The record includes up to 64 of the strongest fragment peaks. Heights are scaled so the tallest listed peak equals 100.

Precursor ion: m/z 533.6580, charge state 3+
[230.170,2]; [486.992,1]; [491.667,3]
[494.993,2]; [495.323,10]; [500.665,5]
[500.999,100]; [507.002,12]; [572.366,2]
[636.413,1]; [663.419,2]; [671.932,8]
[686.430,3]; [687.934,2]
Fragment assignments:
ion	m/z
precursor-H3PO4^3	500.999
whole tag	230.170
Top hit: (+229.16)-AIS(+79.97)RK(+229.16)EK(+229.16)
ID confidence: low
Observed mass: 1597.952 Da

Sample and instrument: The origin of the sample is Mus musculus. Sample details: strain: C57BL/6J; material: quadriceps muscle; extract: TiO2 phosphopeptide enrichment (acetyl-lysine flow-through); sex: female; mixed groups: young, aged, aged + Corylin, pooled reference. The protease used was trypsin. Analysis was carried out on Orbitrap Fusion Lumos.